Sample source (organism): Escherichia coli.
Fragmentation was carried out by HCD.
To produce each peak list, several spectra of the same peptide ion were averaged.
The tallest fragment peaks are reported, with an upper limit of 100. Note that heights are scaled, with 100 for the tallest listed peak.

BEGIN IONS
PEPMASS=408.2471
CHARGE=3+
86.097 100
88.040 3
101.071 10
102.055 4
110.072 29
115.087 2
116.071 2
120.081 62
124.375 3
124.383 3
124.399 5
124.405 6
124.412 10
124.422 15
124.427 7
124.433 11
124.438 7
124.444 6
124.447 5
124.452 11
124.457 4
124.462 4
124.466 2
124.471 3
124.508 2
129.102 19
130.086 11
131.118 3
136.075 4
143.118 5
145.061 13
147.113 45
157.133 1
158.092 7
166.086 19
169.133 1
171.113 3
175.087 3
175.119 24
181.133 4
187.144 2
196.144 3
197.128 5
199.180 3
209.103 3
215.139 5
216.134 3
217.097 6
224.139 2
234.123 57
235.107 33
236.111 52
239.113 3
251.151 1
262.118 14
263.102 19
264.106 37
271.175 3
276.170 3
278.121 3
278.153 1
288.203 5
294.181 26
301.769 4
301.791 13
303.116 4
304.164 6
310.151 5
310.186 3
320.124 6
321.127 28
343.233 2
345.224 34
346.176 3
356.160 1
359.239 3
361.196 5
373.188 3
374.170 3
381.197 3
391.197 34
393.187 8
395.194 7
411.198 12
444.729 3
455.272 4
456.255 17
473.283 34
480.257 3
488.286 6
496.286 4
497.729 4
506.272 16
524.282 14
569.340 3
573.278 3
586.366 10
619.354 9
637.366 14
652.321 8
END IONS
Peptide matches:
1) TAHTILLQGIR - 99%
Mods: none; Molecular formula: C54H95N17O15; Theoretical neutral mass: 1221.7194 Da; Backbone bonds with an ion: 8 of 10; Organism: Escherichia coli
Peaks accounted for: {"86.10": "Imm-L/I", "473.28": "y4", "345.22": "y3", "110.07": "Imm-H", "175.12": "y1", "456.26": "y4-NH3", "506.27": "b5-H2O", "637.37": "b6", "524.28": "b5", "411.20": "b4", "101.07": "Imm-Q", "586.37": "y5", "619.35": "b6-H2O", "393.19": "b4-H2O", "158.09": "y1-NH3", "310.15": "b3", "288.20": "y2", "496.29": "a5", "455.27": "y4-H2O", "271.18": "y2-NH3", "569.34": "y5-NH3"}